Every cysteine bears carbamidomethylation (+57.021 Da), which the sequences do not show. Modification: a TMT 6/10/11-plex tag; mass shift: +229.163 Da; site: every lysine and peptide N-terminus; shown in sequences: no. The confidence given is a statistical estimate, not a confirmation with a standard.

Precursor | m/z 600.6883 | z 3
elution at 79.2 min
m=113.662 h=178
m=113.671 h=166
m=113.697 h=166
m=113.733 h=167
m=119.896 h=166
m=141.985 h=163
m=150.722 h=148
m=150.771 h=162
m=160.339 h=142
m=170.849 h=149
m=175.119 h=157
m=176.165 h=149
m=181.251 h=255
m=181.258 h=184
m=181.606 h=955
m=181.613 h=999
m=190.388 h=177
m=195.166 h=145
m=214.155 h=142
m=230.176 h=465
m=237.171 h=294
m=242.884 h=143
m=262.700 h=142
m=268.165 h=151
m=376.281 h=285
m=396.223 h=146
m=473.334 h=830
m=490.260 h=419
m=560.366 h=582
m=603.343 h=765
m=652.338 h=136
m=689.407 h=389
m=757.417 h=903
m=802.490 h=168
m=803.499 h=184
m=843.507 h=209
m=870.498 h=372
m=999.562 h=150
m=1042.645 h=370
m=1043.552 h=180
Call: EMLPGIQLESPK
Assignment confidence: 0.99
Modifications: only the fixed ones | Molecular formula: C75[13C]8H140N16[15N]2O23S | Theoretical neutral mass: 1799.0269 Da | Precursor error: +9.0 ppm | Explained intensity: 42% | Backbone bonds with an ion: 9 of 11 | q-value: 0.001 | Neutral mass: 1799.043 Da | Stretches of unproven order: E1-M2, P4-G5
Ions assigned:
ion	m/z
b5	757.417
y2	473.334
b3	603.343
y3	560.366
b2	490.260
y4	689.407
b6	870.498
y2²⁺	237.171
y1	376.281
y5	802.490

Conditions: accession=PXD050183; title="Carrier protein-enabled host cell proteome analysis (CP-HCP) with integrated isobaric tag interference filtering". Organism of origin: Escherichia coli. DH5-alpha E. coli grown in LB, lysed, trypsin-digested, TMT-labelled and multiplexed with varying carrier proteome and BSA; analysed on Orbitrap Fusion by data-dependent MS2 or SPS-MS3 with real-time search. The peptides come from proteins digested with trypsin. Measured on Orbitrap Fusion (HCD).